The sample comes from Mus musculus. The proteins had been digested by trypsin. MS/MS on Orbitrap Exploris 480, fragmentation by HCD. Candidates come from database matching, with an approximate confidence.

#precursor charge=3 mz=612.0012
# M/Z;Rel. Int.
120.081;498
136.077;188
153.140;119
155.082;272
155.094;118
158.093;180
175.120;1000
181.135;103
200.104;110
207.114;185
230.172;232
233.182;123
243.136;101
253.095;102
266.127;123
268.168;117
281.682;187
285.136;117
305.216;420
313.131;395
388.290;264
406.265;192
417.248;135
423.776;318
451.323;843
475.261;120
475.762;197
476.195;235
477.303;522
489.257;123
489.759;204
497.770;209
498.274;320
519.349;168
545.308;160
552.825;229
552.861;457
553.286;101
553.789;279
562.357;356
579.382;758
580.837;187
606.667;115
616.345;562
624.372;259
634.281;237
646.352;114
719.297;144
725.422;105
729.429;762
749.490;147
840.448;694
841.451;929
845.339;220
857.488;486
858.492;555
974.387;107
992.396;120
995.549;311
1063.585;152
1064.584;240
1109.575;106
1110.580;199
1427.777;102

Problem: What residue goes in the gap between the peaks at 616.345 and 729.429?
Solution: A difference of 113.084 is observed; it matches leucine or isoleucine (L/I), residue mass 113.084.

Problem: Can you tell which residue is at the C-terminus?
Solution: Arginine, symbol R.

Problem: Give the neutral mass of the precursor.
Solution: 1832.982 Da [(m/z − 1.00728) × 3].

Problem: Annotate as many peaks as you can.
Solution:
120.08,imm F
158.09,y1-NH3+
175.12,y1+
305.22,tag ion
406.27,b1+
417.25,y3+
477.30,b2+
489.26,b6++
545.31,y4+
553.29,b7++
616.35,y5+
624.37,b3+
725.42,b4+
729.43,y6+
840.45,b5+
857.49,y7+
1109.58,y9+

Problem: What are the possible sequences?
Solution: [+304.2071]-TAFTDHQLAQLER, high, 99%

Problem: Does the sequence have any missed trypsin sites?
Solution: None present.

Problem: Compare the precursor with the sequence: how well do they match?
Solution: The calculated m/z equals 611.9975; accordingly, the error equals +6.1 ppm.

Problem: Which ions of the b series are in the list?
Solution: b1, b2, b3, b4, b5, b6 and b7.

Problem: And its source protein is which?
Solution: BarH-like 1 homeobox protein (Barhl1, P63157), residues 183 to 195.